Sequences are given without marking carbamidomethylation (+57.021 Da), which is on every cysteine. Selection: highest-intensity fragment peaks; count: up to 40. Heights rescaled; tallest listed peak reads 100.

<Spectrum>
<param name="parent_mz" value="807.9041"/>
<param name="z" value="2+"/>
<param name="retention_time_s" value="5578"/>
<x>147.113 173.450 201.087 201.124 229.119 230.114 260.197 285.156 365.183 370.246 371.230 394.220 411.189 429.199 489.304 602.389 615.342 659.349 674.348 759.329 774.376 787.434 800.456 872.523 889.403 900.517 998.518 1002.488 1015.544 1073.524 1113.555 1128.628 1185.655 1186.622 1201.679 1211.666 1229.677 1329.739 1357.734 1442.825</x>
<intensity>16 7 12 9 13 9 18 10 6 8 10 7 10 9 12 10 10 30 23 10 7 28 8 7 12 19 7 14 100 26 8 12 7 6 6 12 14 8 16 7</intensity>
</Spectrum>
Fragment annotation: [(201.087, "b2"), (411.189, "b4-H2O"), (429.199, "b4"), (659.349, "y5"), (774.376, "y6"), (889.403, "y7"), (1002.488, "y8"), (1073.524, "y9")]
Best candidate: EALDIAIDDIRNQE (99%)
Modifications: none | Formula: C67H111N19O27 | Bond coverage: 7 of 13 | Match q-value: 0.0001 | Protein match: FMN-binding domain protein (HMPREF0397_0299, D5RAR4) | Measured neutral mass: 1613.794 Da | Order not shown by the fragments: E1-A2, L3-D4, I10-E14

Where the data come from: Origin (species): Fusobacterium nucleatum subsp. nucleatum ATCC 23726. The protease used was trypsin. Mass spectrometer: Orbitrap Fusion. Fragmentation method: HCD.